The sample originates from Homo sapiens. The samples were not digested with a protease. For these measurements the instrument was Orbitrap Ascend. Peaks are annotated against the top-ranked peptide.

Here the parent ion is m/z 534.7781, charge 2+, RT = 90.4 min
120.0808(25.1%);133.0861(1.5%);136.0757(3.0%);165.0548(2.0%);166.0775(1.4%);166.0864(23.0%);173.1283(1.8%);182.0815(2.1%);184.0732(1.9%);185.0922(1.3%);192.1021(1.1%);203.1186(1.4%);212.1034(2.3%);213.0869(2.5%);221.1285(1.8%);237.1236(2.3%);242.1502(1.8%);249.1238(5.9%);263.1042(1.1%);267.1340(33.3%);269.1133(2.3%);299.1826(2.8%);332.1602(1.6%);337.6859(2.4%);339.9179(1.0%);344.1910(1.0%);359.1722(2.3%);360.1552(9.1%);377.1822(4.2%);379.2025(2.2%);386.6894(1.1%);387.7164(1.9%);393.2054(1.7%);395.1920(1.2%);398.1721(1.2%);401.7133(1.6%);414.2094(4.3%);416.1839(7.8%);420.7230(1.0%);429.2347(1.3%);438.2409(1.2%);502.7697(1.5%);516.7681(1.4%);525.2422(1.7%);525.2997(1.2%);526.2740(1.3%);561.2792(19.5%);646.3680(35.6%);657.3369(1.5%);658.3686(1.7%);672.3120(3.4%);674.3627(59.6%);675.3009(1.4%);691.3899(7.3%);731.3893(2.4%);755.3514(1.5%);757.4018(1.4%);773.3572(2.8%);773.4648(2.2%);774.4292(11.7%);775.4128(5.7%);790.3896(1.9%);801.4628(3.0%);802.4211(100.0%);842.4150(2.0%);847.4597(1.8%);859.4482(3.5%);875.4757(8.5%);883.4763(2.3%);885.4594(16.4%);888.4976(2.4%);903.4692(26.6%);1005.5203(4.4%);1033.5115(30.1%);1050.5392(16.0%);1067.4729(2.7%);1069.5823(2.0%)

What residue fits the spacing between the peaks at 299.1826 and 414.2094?
Observed 115.0268, residue mass 115.0269, matched to aspartate (D).

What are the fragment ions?
ion	m/z
imm. F	120.0808
y1	166.0864
internal-LQ	242.1502
y2-H2O	249.1238
internal-DF	263.1042
y2	267.1340
b3	299.1826
b6 2+	337.6859
y3-H2O	377.1822
b7-NH3 2+	393.2054
y3	395.1920
b7 2+	401.7133
b4	414.2094
b5	561.2792
a6	646.3680
b6-NH3	657.3369
b6	674.3627
a7	774.4292
b7	802.4211
a8	875.4757
b8-H2O	885.4594
b8	903.4692

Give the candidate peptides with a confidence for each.
AARDFLQTF, probability 99%

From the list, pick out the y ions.
y1, y2 and y3.

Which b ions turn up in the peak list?
b3, b4, b5, b6, b7 and b8.

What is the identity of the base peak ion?
m/z: 802.4211 | Ion: b7 | Description: the first 7 residues (AARDFLQ), charge 1+

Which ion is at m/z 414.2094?
m/z 414.2094 is identified as b4, representing the first 4 residues (AARD), charge 1+.